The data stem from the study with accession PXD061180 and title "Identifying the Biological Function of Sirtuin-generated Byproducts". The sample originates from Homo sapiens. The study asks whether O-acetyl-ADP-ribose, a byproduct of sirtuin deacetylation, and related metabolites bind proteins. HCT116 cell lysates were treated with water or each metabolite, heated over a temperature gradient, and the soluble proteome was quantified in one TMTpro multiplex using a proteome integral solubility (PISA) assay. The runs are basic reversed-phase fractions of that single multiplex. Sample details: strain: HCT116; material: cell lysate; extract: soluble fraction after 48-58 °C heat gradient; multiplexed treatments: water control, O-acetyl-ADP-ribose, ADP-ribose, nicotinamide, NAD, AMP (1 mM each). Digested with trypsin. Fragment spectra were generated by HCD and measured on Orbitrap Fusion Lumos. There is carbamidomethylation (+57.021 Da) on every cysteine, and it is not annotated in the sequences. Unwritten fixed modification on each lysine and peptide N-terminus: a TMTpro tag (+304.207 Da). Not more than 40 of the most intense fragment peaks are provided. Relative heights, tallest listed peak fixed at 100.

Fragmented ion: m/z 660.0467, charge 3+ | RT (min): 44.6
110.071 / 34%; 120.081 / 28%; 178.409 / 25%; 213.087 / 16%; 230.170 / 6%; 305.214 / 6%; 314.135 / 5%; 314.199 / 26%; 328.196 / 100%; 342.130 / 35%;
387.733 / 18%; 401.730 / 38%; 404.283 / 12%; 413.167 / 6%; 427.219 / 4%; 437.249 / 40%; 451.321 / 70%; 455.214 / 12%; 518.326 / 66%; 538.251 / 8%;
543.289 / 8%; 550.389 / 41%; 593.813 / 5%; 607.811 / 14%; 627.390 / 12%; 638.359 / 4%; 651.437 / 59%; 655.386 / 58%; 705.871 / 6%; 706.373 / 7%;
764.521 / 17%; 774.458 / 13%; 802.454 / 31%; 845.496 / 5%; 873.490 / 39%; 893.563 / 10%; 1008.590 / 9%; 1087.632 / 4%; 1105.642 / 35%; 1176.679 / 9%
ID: VNHFAPDELTVK
ID confidence: high, 99%
Alternative assignments: none
Monoisotopic mass: 1977.1181 Da; Intensity explained: 90%; Cleavages seen: 11 of 11; Protein: Heat shock protein beta-1 (HSPB1, P04792); Neutral mass: 1977.118 Da; Cleavage: one end was not made by the enzyme; Residues the ladder does not order: none
Peak identities: 110.071 (imm(H)), 120.081 (imm(F)), 213.087 (int PD), 305.214 (intact tag), 328.196 (b3++), 342.130 (int PDE), 401.730 (b4++), 404.283 (b1), 413.167 (int APDE), 437.249 (b5++), 451.321 (y1), 455.214 (int PDEL), 518.326 (b2), 543.289 (b7++), 550.389 (y2), 607.811 (b8++), 627.390 (a3), 638.359 (b3-NH3), 651.437 (y3), 655.386 (b3), 705.871 (b10-H2O++), 706.373 (b10-H2O++ iso1), 764.521 (y4), 774.458 (a4), 802.454 (b4), 845.496 (a5), 873.490 (b5), 893.563 (y5), 1008.590 (y6), 1087.632 (y7-H2O), 1105.642 (y7), 1176.679 (y8)